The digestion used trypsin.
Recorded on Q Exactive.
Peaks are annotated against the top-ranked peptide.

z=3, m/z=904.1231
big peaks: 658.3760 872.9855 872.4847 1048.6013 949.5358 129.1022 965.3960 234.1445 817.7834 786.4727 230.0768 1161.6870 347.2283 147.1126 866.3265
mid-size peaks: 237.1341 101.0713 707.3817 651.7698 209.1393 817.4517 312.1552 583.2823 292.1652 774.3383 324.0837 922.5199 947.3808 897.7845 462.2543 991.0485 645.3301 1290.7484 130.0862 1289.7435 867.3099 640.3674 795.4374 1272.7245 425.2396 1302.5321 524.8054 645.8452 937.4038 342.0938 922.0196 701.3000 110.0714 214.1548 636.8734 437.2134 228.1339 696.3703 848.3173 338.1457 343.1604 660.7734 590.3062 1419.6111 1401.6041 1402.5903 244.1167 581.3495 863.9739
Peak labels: 101.0713 is Q immonium, 110.0714 is H immonium, 129.1022 is y1-H2O, 130.0862 is y1-NH3, 147.1126 is y1, 230.0768 is b2, 234.1445 is y2, 312.1552 is int. PVD, 343.1604 is b3, 347.2283 is y3, 425.2396 is int. PVDL, 462.2543 is y4, 590.3062 is b5-H2O, 640.3674 is y6-H2O, 658.3760 is y6, 707.3817 is b6, 786.4727 is y7, 897.7845 is parent-H2O+++
Best match: DNIKHVPGRGS[+79.9663]VQIVY[+79.9663]KPVDLSK via the M+1 peak
ID confidence: 90%
Other contenders: -
Modified residues: phosphorylation on S11 and phosphorylation on Y16
Monoisotopic mass: 2708.3452 Da
Bonds covered: 9 of 22
Measured neutral mass: 2709.347 Da (M+1 peak)
Order not shown by the fragments: D1-N2, K4-V6, P7-Y16, P18-V19